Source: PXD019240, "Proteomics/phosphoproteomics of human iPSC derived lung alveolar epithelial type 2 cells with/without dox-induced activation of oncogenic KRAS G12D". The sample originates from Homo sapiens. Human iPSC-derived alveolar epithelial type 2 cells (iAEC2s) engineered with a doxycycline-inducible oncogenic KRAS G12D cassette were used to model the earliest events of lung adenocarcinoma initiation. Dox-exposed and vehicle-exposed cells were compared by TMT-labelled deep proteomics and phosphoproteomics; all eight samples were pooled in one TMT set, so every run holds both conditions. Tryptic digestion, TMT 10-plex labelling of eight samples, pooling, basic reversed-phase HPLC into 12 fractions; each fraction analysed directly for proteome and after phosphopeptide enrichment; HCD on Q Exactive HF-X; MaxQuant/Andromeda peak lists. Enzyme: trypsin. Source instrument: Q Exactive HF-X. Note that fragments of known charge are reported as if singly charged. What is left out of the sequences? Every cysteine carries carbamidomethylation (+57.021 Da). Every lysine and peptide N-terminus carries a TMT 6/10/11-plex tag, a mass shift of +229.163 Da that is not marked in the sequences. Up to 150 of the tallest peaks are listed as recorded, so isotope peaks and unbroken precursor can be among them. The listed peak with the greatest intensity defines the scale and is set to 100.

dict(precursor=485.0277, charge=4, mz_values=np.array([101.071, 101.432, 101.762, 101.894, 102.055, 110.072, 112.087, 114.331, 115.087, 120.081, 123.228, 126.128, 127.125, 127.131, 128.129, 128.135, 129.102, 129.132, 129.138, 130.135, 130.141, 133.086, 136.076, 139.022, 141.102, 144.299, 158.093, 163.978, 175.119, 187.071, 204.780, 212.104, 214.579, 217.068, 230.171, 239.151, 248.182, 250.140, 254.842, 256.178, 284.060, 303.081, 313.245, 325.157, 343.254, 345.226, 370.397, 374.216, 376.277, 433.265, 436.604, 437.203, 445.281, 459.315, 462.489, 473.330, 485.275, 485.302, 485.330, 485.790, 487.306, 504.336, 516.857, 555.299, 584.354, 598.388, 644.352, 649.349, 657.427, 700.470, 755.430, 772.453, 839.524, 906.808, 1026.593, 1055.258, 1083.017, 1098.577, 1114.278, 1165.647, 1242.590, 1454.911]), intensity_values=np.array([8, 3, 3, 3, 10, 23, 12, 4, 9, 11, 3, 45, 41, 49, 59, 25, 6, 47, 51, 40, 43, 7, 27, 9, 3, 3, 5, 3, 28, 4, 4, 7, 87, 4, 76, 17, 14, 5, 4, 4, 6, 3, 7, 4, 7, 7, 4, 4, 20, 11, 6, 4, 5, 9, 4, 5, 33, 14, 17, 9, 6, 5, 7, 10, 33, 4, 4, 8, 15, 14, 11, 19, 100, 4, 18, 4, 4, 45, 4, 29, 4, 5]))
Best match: LTGRDPNDVRPIQAR - high
Theoretical neutral mass: 1936.0805 Da | Precursor mass error: +0.6 ppm | Explained intensity: 59% | Backbone bonds with an ion: 7 of 14 | From protein: Pinin (PNN, Q9H307) | Position in protein: 29-43 | Organism: Homo sapiens | Observed mass: 1936.082 Da | Residues whose order the peaks leave open: T2-R4, P6-D8, V9-R10, P11-I12, Q13-A14
Peak labels:
101.071  immonium Q
112.087  immonium R-NH3
126.128  reporter
127.125  reporter
127.131  reporter
128.129  reporter
128.135  reporter
129.132  reporter
129.138  reporter
130.135  reporter
130.141  reporter
158.093  y1-NH3
175.119  y1
230.171  cleaved tag
343.254  b1
374.216  y3
473.330  a3
584.354  y5
657.427  b4
755.430  b5-NH3
772.453  b5
839.524  y7
1098.577  b8
1165.647  y10